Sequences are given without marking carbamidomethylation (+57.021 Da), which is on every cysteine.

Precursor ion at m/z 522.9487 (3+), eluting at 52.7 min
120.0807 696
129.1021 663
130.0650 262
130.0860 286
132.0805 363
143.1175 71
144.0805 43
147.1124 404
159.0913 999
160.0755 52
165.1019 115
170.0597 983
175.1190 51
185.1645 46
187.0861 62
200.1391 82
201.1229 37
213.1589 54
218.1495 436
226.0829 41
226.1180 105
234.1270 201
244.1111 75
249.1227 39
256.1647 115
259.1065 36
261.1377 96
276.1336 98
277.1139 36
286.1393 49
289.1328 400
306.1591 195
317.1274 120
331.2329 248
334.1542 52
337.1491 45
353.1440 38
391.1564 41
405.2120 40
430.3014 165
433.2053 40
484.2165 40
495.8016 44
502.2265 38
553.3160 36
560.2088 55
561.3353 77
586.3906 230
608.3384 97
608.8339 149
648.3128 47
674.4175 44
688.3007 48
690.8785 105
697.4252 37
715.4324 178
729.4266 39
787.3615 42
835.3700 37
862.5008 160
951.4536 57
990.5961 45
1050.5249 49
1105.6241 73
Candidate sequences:
1. WFQDKFEGVVLAK: 99%
Formula: C76H111N17O19 | Theoretical neutral mass: 1565.8242 Da | Bonds covered: 11 of 12 | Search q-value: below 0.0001 | Organism: Phaeodactylum tricornutum | Measured neutral mass: 1565.824 Da
Peak labels: 147.1124: y1; 218.1495: y2; 331.2329: y3; 430.3014: y4; 586.3906: y6; 715.4324: y7; 862.5008: y8; 990.5961: y9; 495.8016: y9²⁺; 1105.6241: y10; 553.3160: y10²⁺; 690.8785: y12²⁺; 334.1542: b2; 129.1021: y1-H2O; 130.0860: y1-NH3; 200.1391: y2-H2O; 201.1229: y2-NH3; 697.4252: y7-H2O; 608.3384: y11-H2O²⁺; 608.8339: y11-NH3²⁺; 560.2088: b4-NH3; 688.3007: b5-NH3; 835.3700: b6-NH3; 306.1591: a2; 185.1645: int VL-CO; 213.1589: int VL; 256.1647: int GVV; 276.1336: int FQ; 286.1393: int EGV; 405.2120: int KFE; 433.2053: int FEGV; 120.0807: imm(F); 159.0913: imm(W)

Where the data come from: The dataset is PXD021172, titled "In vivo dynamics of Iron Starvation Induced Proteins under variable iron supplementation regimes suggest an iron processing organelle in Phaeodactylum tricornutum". Organism of origin: Phaeodactylum tricornutum. Sample conditions: material: cells. The proteins had been digested by trypsin. The instrument used was Q Exactive Plus.